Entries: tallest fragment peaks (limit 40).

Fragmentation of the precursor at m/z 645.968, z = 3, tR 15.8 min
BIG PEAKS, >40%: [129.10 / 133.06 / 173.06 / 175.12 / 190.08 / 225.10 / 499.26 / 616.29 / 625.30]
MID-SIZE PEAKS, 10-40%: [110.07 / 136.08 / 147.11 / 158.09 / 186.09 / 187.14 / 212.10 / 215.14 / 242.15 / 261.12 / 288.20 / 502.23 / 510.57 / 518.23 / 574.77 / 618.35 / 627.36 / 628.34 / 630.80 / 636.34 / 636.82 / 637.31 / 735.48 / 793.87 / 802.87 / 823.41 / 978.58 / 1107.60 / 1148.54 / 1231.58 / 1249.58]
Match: SHTSEGAHLDITPNSGAAGN
ID confidence: 0.90
Next best: none found
PTMs: none | Formula: C78H122N26O32 | Cleavages seen: 8 of 19 | Protein's organism: Homo sapiens | Observed mass: 1934.882 Da
Annotated peaks: 133.06 (y(1)), 190.08 (y(2)), 261.12 (y(3)), 225.10 (b(2)), 518.23 (b(10)++), 1148.54 (b(11)), 574.77 (b(11)++), 1249.58 (b(12)), 625.30 (b(12)++), 802.87 (b(16)++), 173.06 (y(2)-NH3), 1231.58 (b(12)-H2O), 616.29 (b(12)-H2O++), 793.87 (b(16)-H2O++), 187.14 (int IT-CO), 212.10 (int PN), 215.14 (int IT), 110.07 (imm H)

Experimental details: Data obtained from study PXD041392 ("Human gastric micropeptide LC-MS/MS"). Species of origin: Homo sapiens. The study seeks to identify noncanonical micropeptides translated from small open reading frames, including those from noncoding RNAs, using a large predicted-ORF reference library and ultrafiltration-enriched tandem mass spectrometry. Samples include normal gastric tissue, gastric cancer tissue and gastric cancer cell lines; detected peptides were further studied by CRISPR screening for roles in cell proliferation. Proteolytic enzyme: trypsin. Tandem mass spectra were obtained on Orbitrap Fusion Lumos by means of HCD fragmentation.